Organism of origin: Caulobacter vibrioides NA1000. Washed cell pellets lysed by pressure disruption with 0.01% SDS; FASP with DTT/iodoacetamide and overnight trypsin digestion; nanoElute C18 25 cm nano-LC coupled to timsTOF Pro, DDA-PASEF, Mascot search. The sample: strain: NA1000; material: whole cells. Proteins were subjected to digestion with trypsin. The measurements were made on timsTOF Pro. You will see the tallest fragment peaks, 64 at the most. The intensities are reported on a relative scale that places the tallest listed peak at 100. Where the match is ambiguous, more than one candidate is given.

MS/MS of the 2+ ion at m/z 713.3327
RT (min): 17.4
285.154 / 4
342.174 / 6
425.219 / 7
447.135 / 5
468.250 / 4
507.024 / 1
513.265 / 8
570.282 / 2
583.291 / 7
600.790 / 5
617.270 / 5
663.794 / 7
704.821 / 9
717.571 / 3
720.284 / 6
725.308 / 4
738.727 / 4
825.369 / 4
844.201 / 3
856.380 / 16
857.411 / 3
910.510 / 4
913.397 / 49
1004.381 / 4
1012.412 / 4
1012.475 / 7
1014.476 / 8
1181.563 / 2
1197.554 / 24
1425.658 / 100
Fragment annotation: 425.219 y3 +SYR; 583.291 y5 +GT; 856.380 y8 +GSE; 913.397 y9 +G; 1012.475 y10 +V; 1197.554 y12 +GQ; 663.794 y13++ +E; 513.265 b5; 570.282 b6 +G; 825.369 b9-H2O; 704.821 prec-NH3++; 1425.658 prec; 285.154 internal GQV; 342.174 internal GQVG
Plausible peptides: {"VEGQVGGSEGTSYR": 0.99}
Elemental formula: C58H92N18O24
Calculated mass: 1424.6532 Da
Precursor error: -1.6 ppm
Explained intensity: 79%
Bond coverage: 7 of 13
Protein: TonB-dependent outer membrane receptor (CCNA_01034, A0A0H3C8G9)
Location: 282-295
Protein's organism: Caulobacter vibrioides
Neutral mass: 1424.651 Da